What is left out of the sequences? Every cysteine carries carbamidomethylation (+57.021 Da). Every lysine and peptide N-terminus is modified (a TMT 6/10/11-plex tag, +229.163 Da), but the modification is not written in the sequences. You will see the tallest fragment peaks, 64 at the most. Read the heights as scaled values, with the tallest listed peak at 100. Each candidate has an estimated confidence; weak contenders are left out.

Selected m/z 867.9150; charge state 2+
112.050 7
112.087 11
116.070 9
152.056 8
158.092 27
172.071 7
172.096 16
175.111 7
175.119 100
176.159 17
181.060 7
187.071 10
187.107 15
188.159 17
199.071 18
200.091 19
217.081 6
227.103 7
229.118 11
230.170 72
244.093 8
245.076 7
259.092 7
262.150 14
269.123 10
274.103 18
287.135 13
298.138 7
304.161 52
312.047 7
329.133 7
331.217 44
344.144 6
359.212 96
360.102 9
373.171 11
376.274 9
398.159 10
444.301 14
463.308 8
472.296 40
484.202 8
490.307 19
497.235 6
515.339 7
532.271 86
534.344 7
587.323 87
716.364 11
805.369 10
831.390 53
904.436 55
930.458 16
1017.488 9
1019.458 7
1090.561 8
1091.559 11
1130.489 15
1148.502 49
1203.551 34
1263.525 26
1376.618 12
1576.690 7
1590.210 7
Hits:
1) ELN[Deamidated]EDVSADVEER	0.99
Mods: deamidation on N3; Calculated mass: 1733.8158 Da; Precursor error: -0.2 ppm; Bond coverage: 10 of 12; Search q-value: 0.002; Species: Homo sapiens; Residues the ladder does not order: A8-D9, V10-E11
Assignments:
- 175.119: y1
- 359.212: b1
- 587.323: b3
- 532.271: y4
- 230.170: intact tag
- 904.436: y8
- 831.390: b5
- 304.161: y2
- 1148.502: y10
- 331.217: a1
- 472.296: b2
- 1203.551: b9
- 158.092: y1-NH3
- 1263.525: y11
- 274.103: int SAD
- 930.458: b6
- 1130.489: y10-H2O
- 187.107: int VS
- 444.301: a2
- 287.135: y2-NH3
- 1376.618: y12
- 112.087: imm. R-NH3
- 373.171: int DVSA
- 716.364: b4
- 229.118: int LN[Deamidated]
- 187.071: int AD
- 805.369: y7
- 360.102: int N[Deamidated]ED
- 1017.488: b7
- 245.076: int N[Deamidated]E
- 259.092: int EE
- 1019.458: y9
- 344.144: int EDV
- 217.081: int N[Deamidated]E-CO

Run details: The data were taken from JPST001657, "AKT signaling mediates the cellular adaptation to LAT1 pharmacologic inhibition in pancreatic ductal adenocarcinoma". Material from Homo sapiens was analysed. Recorded for this sample: strain: MIA PaCa-2; material: cells. The peptides result from digestion with trypsin. Mass spectrometer: Q Exactive.